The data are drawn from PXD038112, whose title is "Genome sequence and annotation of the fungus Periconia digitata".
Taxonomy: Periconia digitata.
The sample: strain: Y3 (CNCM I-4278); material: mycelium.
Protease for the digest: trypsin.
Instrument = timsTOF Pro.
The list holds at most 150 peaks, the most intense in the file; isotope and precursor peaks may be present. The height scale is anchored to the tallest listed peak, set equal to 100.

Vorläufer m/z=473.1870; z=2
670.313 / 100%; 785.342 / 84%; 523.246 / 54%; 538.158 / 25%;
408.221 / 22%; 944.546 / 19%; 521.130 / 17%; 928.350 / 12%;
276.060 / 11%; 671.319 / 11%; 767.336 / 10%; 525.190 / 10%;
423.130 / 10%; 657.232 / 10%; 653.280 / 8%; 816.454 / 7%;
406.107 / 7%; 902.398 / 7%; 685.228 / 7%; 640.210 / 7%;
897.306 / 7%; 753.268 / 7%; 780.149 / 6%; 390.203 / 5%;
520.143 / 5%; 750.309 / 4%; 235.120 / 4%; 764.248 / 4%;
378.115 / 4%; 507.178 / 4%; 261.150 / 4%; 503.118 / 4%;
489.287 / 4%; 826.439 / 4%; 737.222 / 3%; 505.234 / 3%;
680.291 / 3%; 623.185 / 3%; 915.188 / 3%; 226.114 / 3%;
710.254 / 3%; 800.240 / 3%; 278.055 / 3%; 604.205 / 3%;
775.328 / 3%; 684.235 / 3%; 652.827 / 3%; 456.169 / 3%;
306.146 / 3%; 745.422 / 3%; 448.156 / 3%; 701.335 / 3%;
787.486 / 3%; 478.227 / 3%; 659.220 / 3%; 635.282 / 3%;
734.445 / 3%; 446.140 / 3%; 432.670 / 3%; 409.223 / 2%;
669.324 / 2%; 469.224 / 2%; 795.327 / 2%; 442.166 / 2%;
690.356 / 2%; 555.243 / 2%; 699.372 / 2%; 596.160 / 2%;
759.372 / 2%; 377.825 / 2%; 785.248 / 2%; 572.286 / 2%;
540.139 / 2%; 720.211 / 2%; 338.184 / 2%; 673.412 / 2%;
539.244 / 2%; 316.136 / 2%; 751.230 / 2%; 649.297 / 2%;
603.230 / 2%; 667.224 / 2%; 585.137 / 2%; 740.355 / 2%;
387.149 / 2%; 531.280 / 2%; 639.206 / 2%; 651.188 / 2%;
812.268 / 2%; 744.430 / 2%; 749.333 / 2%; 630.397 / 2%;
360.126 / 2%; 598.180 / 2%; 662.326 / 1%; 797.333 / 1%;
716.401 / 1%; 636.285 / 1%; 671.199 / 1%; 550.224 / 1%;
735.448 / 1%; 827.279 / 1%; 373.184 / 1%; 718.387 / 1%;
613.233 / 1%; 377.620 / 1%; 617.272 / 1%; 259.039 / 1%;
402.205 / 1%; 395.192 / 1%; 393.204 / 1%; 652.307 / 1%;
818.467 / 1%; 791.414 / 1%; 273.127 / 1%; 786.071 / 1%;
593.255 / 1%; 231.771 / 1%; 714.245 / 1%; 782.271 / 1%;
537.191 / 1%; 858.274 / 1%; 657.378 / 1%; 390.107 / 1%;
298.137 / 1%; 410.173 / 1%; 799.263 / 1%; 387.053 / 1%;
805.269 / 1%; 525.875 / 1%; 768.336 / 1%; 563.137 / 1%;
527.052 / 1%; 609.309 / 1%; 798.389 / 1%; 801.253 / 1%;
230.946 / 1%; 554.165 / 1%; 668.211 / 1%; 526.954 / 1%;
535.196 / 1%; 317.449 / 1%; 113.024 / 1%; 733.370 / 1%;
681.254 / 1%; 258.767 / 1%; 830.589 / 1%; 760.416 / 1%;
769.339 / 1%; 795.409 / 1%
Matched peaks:
261.150  y2
276.060  b2
408.221  y3
409.223  y3 isotope
423.130  b3
505.234  y4-H2O
520.143  b4-H2O
523.246  y4
525.190  internal DFDF
538.158  b4
652.307  y5-H2O
653.280  y5-NH3
657.232  a5
670.313  y5
671.319  y5 isotope
685.228  b5
767.336  y6-H2O
768.336  y6-H2O isotope
769.339  y6-H2O 2nd isotope
785.342  y6
799.263  b6
Candidate: C[Carbamidomethyl]DFDFNK [95%]
Modified residues: carbamidomethylation on C1; Elemental formula: C41H56N10O14S; Precursor error: -11.0 ppm; Backbone bonds with an ion: 6 of 6; From protein: Histone-binding protein RBBP4-like N-terminal domain-containing protein (PDIGIT_LOCUS2693, A0A9W4U797); Position in protein: 438-444; Precursor neutral mass: 944.359 Da; Termini: one end was not made by the enzyme; Residues the ladder does not order: none